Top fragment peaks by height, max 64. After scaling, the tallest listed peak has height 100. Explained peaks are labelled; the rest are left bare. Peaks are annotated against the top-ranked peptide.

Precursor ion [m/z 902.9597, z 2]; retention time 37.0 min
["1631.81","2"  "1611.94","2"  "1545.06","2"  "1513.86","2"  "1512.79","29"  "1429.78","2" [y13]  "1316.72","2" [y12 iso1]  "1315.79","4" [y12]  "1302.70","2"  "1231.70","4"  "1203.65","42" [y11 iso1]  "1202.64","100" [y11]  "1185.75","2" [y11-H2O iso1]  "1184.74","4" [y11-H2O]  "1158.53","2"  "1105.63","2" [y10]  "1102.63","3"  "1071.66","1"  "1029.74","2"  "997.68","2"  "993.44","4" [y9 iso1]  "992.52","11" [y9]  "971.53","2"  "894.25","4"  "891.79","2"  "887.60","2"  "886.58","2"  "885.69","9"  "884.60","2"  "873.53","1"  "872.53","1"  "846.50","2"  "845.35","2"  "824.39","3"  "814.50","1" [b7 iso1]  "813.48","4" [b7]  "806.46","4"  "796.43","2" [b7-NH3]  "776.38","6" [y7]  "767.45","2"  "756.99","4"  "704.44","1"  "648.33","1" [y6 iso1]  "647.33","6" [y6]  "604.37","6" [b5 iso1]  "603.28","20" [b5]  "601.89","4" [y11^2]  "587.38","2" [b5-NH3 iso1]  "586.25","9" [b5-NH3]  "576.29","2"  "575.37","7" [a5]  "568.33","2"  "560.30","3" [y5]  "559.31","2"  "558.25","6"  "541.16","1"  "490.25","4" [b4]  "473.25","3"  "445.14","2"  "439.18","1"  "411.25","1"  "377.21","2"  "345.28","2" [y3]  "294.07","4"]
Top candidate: LFDNLPLSEESSQGLR (prob. 0.99)
Mods: none
Formula: C78H125N21O28
Calculated mass: 1803.9003 Da
Mass error: +2.5 ppm
Intensity explained: 68%
Bonds covered: 9 of 15
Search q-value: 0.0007

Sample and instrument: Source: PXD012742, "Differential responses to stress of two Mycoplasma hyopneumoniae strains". The study's record names Mesomycoplasma hyopneumoniae J and Mesomycoplasma hyopneumoniae 7448. Sample conditions: strain: 7448; treatment: control (no stress). Proteolysis was carried out with trypsin. The peptide ions were fragmented by CID; the mass spectrometer was LTQ Orbitrap Elite. Fragment m/z values are accurate only to about 0.5.